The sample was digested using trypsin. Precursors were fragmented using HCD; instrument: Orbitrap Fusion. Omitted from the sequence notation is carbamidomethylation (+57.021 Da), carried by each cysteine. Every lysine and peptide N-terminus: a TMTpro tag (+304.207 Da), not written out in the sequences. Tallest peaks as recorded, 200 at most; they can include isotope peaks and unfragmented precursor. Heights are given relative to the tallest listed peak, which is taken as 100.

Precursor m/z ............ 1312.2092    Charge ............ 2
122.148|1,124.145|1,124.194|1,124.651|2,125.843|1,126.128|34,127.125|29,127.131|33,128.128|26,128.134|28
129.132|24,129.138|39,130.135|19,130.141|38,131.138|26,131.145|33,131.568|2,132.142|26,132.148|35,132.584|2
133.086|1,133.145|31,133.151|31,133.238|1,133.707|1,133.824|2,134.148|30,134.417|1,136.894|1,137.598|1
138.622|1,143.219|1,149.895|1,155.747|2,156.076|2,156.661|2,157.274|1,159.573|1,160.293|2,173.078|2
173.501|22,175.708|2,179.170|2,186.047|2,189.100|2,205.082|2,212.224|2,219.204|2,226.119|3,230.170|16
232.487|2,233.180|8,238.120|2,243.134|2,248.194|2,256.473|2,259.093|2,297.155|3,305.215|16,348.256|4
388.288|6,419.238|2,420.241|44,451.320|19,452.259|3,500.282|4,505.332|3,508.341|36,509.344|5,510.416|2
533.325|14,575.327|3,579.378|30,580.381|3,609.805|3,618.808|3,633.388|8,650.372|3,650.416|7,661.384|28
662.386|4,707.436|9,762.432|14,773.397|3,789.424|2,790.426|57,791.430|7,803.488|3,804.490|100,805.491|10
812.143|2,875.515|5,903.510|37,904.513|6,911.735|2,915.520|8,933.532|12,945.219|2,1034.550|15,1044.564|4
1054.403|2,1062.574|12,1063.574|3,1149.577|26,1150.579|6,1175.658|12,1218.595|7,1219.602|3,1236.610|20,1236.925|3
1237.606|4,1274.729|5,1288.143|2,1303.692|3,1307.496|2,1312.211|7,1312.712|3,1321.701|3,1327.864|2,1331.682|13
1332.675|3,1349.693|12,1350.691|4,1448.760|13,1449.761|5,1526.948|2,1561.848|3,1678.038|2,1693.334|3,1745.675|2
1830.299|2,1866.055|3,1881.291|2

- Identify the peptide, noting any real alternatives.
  {"DLQEIMDSLVLEEPGAAGK": "secure"}

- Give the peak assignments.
  126.128 = reporter ion, 127.125 = reporter ion, 127.131 = reporter ion, 128.128 = reporter ion, 128.134 = reporter ion, 129.132 = reporter ion, 129.138 = reporter ion, 130.135 = reporter ion, 130.141 = reporter ion, 131.138 = reporter ion, 131.145 = reporter ion, 132.142 = reporter ion, 132.148 = reporter ion, 133.145 = reporter ion, 133.151 = reporter ion, 134.148 = reporter ion, 226.119 = internal-PGA, 243.134 = internal-EI, 259.093 = internal-EE, 297.155 = internal-PGAA, 305.215 = tag ion, 420.241 = b1+, 451.320 = y1+, 505.332 = a2+, 508.341 = y2+, 509.344 = y2+ isotope, 533.325 = b2+, 579.378 = y3+, 580.381 = y3+ isotope, 633.388 = a3+, 650.416 = y4+, 661.384 = b3+, 662.386 = b3+ isotope, 707.436 = y5+, 762.432 = a4+, 773.397 = b4-NH3+, 790.426 = b4+, 791.430 = b4+ isotope, 804.490 = y6+, 805.491 = y6+ isotope, 875.515 = a5+, 903.510 = b5+, 904.513 = b5+ isotope, 915.520 = y7-H2O+, 933.532 = y7+, 1034.550 = b6+, 1044.564 = y8-H2O+, 1062.574 = y8+, 1063.574 = y8+ isotope, 1149.577 = b7+, 1150.579 = b7+ isotope, 1175.658 = y9+, 1218.595 = b8-H2O+, 1219.602 = b8-H2O+ isotope, 1236.610 = b8+, 1237.606 = b8+ isotope, 1274.729 = y10+, 1303.692 = prec-NH3++, 1312.211 = prec++, 1312.712 = prec++ isotope, 1321.701 = a9+, 1331.682 = b9-H2O+, 1332.675 = b9-H2O+ isotope, 1349.693 = b9+, 1350.691 = b9+ isotope, 1448.760 = b10+, 1449.761 = b10+ isotope, 1561.848 = b11+

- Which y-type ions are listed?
  y1, y2, y3, y4, y5, y6, y7, y8, y9 and y10.

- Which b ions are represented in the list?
  b1, b2, b3, b4, b5, b6, b7, b8, b9, b10 and b11.

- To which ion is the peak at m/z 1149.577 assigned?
  The signal at m/z 1149.577 is annotated b7+: the first 7 residues (DLQEIMD), charge 1+.

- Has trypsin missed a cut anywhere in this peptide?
  No.